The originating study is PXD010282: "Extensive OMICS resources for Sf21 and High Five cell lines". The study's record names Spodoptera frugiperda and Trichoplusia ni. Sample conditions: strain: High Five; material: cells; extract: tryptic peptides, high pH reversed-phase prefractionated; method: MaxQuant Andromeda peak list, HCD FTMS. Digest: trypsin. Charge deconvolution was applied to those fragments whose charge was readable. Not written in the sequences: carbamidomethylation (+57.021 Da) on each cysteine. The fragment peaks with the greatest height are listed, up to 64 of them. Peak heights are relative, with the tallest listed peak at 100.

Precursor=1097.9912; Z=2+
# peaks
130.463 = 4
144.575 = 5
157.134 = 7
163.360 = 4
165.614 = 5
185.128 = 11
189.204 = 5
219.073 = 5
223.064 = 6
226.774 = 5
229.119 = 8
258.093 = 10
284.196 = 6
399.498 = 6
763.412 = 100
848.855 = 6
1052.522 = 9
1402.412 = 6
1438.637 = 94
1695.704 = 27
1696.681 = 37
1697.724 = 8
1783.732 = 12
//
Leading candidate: AIVESPCPCESSDPVGFSTR, 0.90
Elemental formula: C91H143N25O34S2
Error: +0.4 ppm
Explained intensity: 68%
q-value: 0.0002
Source protein: Condensin complex subunit 3 (LOC113502750, A0A7E5WHQ5)
Residues: 382-401
Observed mass: 2193.968 Da
Annotation: 763.412 y7, 1438.637 y13, 1695.704 y15, 185.128 b2, 258.093 internal PC, 229.119 internal VE, 157.134 a2, 284.196 b3